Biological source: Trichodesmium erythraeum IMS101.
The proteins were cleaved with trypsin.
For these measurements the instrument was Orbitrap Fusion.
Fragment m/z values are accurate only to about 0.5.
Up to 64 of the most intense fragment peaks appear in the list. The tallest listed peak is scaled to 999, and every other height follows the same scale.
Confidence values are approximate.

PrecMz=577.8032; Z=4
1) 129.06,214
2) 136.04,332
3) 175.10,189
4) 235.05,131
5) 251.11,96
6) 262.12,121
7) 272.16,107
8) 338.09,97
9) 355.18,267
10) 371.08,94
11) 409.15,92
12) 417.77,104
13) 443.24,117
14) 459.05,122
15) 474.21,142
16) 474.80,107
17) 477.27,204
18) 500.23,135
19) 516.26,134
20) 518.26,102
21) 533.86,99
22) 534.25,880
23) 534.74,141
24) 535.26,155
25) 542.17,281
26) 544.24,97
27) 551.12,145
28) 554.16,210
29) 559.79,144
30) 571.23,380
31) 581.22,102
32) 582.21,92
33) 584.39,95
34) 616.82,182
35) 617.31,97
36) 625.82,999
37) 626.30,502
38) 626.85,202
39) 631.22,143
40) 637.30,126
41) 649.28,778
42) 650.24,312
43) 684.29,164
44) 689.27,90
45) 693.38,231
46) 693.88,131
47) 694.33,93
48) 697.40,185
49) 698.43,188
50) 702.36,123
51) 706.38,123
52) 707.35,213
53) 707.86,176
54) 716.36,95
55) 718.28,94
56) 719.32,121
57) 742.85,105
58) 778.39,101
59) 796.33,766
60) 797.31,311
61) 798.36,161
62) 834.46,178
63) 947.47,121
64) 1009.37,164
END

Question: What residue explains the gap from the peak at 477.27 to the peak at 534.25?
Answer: Delta = 56.98; match: glycine (G) (residue mass 57.02).

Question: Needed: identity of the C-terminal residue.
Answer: Arginine, i.e. R.

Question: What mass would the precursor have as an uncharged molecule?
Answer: By the relation M = (m/z − 1.00728) × 4, M is 2307.184 Da.

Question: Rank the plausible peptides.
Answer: KLGATLIHISTDYVFDGSQSR 99%

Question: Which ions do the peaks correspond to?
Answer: 175.10 (y1); 262.12 (y2); 477.27 (y4); 534.25 (y5); 649.28 (y6); 796.33 (y7); 584.39 (b6); 697.40 (b7); 834.46 (b8); 518.26 (b10²⁺); 625.82 (b12²⁺); 707.35 (b13²⁺); 516.26 (y5-H2O); 631.22 (y6-H2O); 443.24 (a5); 417.77 (b8²⁺ or b12³⁺); 136.04 (imm Y); 650.24 (y6 isotope); 797.31 (y7 isotope)

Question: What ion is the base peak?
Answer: The annotation at m/z 625.82 is b12²⁺, which stands for the first 12 residues (KLGATLIHISTD), charge 2+.